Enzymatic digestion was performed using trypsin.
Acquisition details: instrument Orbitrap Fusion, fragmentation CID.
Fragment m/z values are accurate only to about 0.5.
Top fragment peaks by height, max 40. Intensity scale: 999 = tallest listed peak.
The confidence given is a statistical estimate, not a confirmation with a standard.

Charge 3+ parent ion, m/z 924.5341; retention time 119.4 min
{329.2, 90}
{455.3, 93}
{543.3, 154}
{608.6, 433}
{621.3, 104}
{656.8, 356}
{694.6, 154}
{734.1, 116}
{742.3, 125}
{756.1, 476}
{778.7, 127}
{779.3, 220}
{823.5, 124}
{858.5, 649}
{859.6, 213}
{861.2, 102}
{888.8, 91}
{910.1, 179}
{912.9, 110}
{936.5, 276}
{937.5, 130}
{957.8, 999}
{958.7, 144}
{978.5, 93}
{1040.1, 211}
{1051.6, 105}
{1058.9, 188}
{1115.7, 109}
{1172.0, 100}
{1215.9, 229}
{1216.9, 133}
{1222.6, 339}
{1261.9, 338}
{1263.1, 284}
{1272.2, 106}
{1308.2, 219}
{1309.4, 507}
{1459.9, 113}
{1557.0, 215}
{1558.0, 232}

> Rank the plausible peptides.
#1 (tmt)-VTIISDK(tmt)PPTPLDLEC(cam)TGK(tmt) (confident)

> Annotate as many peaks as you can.
y4 694.6; y5 823.5; y6 936.5; y7 1051.6; y9 1261.9; y11 1459.9; y12 1557.0; y12^2+ 779.3; y13^2+ 957.8; y15^2+ 1058.9; y17^2+ 1172.0; y18^2+ 1222.6; b1 329.2; b3 543.3; b6 858.5; b7 1215.9; b7^2+ 608.6; b10^2+ 756.1; b12^2+ 861.2; b4 or b8^2+ 656.8; b6 isotope 859.6; y6 isotope 937.5; b7 isotope 1216.9; y9 isotope 1263.1; y12 isotope 1558.0

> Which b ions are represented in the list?
b1, b3, b6, b7, b10 and b12.

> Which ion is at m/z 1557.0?
At m/z 1557.0: y12, corresponding to the last 12 residues (PPTPLDLECTGK), charge 1+.

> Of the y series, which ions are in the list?
y4, y5, y6, y7, y9, y11, y12, y13, y15, y17 and y18.

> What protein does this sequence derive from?
polynucleotide adenylyltransferase (PAPYR_54, A0ABQ8UXM0), residues 5 to 23.